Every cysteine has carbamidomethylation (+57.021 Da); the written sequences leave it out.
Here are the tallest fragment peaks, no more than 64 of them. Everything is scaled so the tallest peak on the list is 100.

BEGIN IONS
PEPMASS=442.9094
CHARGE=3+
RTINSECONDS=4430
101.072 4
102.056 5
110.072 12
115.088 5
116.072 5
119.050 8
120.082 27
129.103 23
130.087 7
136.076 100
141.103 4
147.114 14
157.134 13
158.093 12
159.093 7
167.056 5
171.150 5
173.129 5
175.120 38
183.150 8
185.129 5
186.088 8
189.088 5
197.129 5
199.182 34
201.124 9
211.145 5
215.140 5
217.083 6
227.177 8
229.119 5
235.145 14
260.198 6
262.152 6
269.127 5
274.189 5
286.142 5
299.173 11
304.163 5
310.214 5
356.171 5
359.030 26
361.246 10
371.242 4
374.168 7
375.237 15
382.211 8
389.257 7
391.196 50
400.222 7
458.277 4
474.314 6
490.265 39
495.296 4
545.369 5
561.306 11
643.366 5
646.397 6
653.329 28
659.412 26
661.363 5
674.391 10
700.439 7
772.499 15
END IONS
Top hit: KFLDGIYVSER
Estimated confidence: 0.99
Modifications: none; Error: +6.3 ppm; Protein match: Large ribosomal subunit protein uL6 (RPL9B, Q5AEN2); Neutral mass: 1325.706 Da; Order taken from the database: K1-L3, D4-G5
Ions assigned: 175.12 = y1, 304.16 = y2, 391.20 = y3, 490.27 = y4, 653.33 = y5, 389.26 = b3, 561.31 = b5, 674.39 = b6, 158.09 = y1-NH3, 374.17 = y3-NH3, 371.24 = b3-H2O, 646.40 = a6, 189.09 = int(SE-CO), 201.12 = int(LD-CO), 217.08 = int(SE), 229.12 = int(LD), 286.14 = int(LDG), 102.06 = immonium E, 120.08 = immonium F, 136.08 = immonium Y

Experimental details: The analysed material came from Candida albicans. Conditions of this sample: material: isolated mitochondria; extract: FASP trypsin digest. Cleaved with trypsin. Spectra from LTQ Orbitrap Elite, fragmentation method HCD.